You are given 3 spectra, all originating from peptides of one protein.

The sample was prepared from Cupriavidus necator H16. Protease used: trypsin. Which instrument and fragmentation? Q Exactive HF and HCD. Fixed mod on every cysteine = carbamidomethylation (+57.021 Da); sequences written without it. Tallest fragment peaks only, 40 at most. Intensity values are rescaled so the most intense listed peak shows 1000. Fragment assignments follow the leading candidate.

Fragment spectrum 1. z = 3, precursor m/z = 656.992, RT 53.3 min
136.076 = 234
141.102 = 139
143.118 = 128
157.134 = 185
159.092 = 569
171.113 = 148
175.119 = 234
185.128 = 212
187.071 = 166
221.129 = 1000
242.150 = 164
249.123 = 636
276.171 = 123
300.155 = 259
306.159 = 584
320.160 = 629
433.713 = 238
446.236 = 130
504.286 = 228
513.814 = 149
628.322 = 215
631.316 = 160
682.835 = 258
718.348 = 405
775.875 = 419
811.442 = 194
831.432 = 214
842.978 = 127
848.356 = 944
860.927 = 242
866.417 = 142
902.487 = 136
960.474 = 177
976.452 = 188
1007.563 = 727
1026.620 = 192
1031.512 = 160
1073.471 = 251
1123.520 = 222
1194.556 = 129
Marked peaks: 175.119 = y1, 306.159 = y2, 848.356 = y7, 976.452 = y8, 1123.520 = y9, 1194.556 = y10, 682.835 = y12^2, 775.875 = y13^2, 860.927 = y15^2, 249.123 = b2, 320.160 = b3, 221.129 = a2, 143.118 = int AV-CO, 157.134 = int LA-CO, 171.113 = int AV, 185.128 = int LA, 242.150 = int GLA, 276.171 = int FK, 159.092 = W immonium
Peptide matches: {"TFAVWGLAFKPNTDDMR": "high"}

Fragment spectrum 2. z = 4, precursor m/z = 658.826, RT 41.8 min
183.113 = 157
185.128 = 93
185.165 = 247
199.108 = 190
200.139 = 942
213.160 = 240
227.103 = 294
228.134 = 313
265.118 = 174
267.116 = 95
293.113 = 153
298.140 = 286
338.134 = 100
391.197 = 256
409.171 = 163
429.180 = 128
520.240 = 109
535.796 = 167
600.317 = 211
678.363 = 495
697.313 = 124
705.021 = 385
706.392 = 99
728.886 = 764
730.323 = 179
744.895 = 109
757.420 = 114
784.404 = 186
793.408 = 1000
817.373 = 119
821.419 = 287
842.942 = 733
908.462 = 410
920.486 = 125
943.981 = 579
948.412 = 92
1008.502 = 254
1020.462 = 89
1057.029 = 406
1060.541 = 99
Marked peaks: 535.796 = y9^2, 600.317 = y10^2, 678.363 = y12^2, 728.886 = y13^2, 793.408 = y14^2, 842.942 = y15^2, 908.462 = y16^2, 943.981 = y17^2, 1008.502 = y18^2, 1057.029 = y19^2, 705.021 = y19^3, 228.134 = b2, 391.197 = b3, 520.240 = b4, 817.373 = b7, 948.412 = b8, 784.404 = y14-H2O^2, 200.139 = a2, 185.128 = int AI, 199.108 = int PT, 227.103 = int EP, 265.118 = int YE-CO, 293.113 = int YE, 298.140 = int PEA, 429.180 = int PEAM
Peptide matches: {"NLYEPEAMVETGVEYHAIGRPTR": "high"}

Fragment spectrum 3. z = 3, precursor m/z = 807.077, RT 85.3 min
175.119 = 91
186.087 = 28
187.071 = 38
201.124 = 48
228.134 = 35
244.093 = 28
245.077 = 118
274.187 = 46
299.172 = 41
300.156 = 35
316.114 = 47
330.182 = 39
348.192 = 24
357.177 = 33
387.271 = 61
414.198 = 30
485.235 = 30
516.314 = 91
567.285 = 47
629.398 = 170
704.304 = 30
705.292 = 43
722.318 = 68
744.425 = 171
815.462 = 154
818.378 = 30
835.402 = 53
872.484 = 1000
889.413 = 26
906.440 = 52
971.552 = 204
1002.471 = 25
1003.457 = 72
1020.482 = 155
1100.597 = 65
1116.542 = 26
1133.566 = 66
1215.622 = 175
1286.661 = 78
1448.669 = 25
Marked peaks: 175.119 = y1, 274.187 = y2, 387.271 = y3, 516.314 = y4, 629.398 = y5, 744.425 = y6, 815.462 = y7, 872.484 = y8, 971.552 = y9, 1100.597 = y10, 1215.622 = y11, 1286.661 = y12, 201.124 = b2, 348.192 = b3, 722.318 = b6, 835.402 = b7, 906.440 = b8, 1020.482 = b9, 1133.566 = b10, 1448.669 = b13, 330.182 = b3-H2O, 704.304 = b6-H2O, 705.292 = b6-NH3, 818.378 = b7-NH3, 889.413 = b8-NH3, 1002.471 = b9-H2O, 1003.457 = b9-NH3, 1116.542 = b10-NH3, 186.087 = int AN, 187.071 = int AD, 228.134 = int NL, 244.093 = int NE, 245.077 = int DE, 299.172 = int LAN, 300.156 = int LAD, 316.114 = int ADE, 357.177 = int NEL, 414.198 = int NLAD
Peptide matches: {"ISFMNELANLADEVGADIELVR": "high"}

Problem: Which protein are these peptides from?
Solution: UDP-glucose 6-dehydrogenase (ugd, Q0KDH2).

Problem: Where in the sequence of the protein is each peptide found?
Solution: ISFMNELANLADEVGADIELVR (226-247), TFAVWGLAFKPNTDDMR (323-339), NLYEPEAMVETGVEYHAIGRPTR (433-455).

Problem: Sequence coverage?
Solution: 13% of the sequence (62 out of 460 residues).